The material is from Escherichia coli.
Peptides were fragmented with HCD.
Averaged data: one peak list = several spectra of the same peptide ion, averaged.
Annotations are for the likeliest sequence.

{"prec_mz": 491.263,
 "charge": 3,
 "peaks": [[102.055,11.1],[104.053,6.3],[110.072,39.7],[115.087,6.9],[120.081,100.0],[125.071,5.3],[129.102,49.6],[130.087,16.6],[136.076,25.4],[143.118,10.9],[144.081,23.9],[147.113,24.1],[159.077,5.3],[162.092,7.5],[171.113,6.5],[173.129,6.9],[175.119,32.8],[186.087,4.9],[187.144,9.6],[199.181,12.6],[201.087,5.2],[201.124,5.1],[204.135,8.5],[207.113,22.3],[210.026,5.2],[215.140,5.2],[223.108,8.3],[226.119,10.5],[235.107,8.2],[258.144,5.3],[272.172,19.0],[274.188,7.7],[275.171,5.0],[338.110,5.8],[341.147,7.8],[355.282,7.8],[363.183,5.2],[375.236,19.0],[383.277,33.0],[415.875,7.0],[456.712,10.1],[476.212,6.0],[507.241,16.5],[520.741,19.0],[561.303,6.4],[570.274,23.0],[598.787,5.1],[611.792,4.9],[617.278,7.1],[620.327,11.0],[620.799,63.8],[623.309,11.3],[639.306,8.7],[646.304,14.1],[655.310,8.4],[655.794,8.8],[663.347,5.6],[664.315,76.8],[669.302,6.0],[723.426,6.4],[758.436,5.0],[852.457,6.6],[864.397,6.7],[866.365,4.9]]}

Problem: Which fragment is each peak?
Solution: [(147.113, "y1 +K"), (363.183, "y3 +SE"), (507.241, "y5 +GS"), (620.327, "y6 +L"), (864.397, "y8 +DE"), (383.277, "b3 +RII"), (723.426, "b6 +PQD"), (852.457, "b7 +E"), (663.347, "b12^2"), (129.102, "y1-18"), (130.087, "y1-17"), (258.144, "y2-18"), (355.282, "a3"), (102.055, "Imm-E")]

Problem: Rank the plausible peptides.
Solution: RIIPQDELGSSEK
Probability: 0.99
Other candidates: -

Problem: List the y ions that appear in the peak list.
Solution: y1, y3, y5, y6 and y8.

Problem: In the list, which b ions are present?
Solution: b3, b6, b7 and b12.

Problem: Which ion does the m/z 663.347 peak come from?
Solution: The peak at m/z 663.347 is assigned to b12^2, which represents the first 12 residues (RIIPQDELGSSE), charge 2+.

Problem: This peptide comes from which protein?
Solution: Protein FdhE (fdhE, P13024), residues 4 to 16.